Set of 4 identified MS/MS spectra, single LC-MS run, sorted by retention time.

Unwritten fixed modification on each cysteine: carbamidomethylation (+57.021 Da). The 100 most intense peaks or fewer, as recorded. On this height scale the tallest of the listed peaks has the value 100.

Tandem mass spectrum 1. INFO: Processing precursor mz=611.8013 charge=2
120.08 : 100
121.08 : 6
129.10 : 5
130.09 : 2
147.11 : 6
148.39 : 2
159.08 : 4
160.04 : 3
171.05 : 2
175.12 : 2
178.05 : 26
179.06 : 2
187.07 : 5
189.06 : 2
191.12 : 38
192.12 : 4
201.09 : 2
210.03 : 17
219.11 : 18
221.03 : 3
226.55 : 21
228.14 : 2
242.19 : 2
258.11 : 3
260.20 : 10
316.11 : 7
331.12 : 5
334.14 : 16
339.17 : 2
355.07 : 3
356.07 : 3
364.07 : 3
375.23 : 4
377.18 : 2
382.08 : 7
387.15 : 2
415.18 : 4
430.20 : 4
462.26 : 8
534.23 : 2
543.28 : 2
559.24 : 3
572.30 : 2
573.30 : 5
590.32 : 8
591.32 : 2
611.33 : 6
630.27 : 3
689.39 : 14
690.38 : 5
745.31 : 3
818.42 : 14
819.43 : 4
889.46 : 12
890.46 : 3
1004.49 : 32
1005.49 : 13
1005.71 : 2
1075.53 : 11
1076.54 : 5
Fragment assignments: y1 +K at 147.11, y2 +I at 260.20, y3 +D at 375.23, y4 +S at 462.26, y5 +Q at 590.32, y6 +V at 689.39, y7 +E at 818.42, y8 +A at 889.46, y9 +D at 1004.49, y10 +A at 1075.53, b2 +FA at 219.11, b3 +D at 334.14, y1-H2O at 129.10, y1-NH3 at 130.09, y2-H2O at 242.19, y5-H2O at 572.30, y5-NH3 at 573.30, a2 at 191.12, internal AD-CO at 159.08, internal AD at 187.07, internal AE at 201.09, internal VQ at 228.14, internal ADA at 258.11, internal DAE at 316.11, internal QSD at 331.12, internal ADAE at 387.15, internal DAEV at 415.18, internal VQSD at 430.20, imm(F) at 120.08, imm(F) 13C at 121.08, a2 13C at 192.12, y5 13C at 591.32, y7 13C at 819.43, y8 13C at 890.46, y9 13C at 1005.49, y10 13C at 1076.54
Potential peptides:
#1 FADAEVQSDIK | 99%
Modified residues: none | Elemental formula: C53H83N13O20 | Error: +0.3 ppm | Source protein: Transcriptional coregulator SSA1 (FOMPIDRAFT_1021155, S8ET35)

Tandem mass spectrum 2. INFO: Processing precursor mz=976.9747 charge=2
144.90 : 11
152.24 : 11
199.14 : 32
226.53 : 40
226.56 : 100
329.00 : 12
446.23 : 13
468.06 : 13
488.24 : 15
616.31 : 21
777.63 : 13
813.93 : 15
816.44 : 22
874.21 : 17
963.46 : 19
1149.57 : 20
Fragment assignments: y4 at 488.24, y5 +Q at 616.31, y7 +TV at 816.44, y8 +M[Oxidation] at 963.46, y10 +SV at 1149.57, b2 +VV at 199.14
Potential peptides:
#1 VVVTSSCASVM[Oxidation]TVQSEPR | 90%
Modified residues: oxidation on M11 | Elemental formula: C79H137N23O30S2 | Error: +0.3 ppm | Source protein: NAD-binding protein (FOMPIDRAFT_162620, S8F2T9)

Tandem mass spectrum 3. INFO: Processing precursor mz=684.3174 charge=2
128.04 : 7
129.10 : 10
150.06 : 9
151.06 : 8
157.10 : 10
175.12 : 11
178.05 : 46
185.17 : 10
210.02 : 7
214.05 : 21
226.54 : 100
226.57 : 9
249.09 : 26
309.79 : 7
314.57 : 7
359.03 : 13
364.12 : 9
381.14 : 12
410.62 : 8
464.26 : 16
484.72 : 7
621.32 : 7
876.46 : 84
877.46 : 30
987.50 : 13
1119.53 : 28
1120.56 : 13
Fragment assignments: y1 +R at 175.12, y4 +AFA at 464.26, y8 at 876.46, y10 +DQ at 1119.53, b2 +TM[Oxidation] at 249.09, b3 +D at 364.12, y9-NH3 at 987.50, y8 13C at 877.46
Potential peptides:
#1 TM[Oxidation]DQPTVDAFAR | 90%
Modified residues: oxidation on M2 | Elemental formula: C57H90N16O21S | Error: +1.1 ppm | Source protein: tRNA ligase (FOMPIDRAFT_1111366, S8ESC6)

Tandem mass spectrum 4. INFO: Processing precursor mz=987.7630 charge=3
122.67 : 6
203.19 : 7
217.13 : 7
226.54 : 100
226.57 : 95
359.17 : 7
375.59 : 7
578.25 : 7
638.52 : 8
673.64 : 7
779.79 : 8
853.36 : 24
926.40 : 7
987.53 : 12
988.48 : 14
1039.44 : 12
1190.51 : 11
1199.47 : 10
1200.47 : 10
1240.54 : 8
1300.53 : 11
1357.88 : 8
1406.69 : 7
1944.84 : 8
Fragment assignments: y7 at 853.36, y8 +W at 1039.44, y9 +C at 1199.47, y10 +T at 1300.53, b8 at 926.40, b10 +YT at 1190.51, internal PFN at 359.17, y9 13C at 1200.47
Potential peptides:
#1 GDRYFTADYTPFNLTCWGFADCQR | 90%
Modified residues: only the fixed ones | Elemental formula: C132H181N35O40S2 | Error: +0.9 ppm

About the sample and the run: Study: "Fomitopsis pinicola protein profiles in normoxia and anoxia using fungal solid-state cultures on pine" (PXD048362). Derived from Fomitopsis pinicola. Cleavage enzyme: trypsin. For these measurements the instrument was Orbitrap Exploris 480.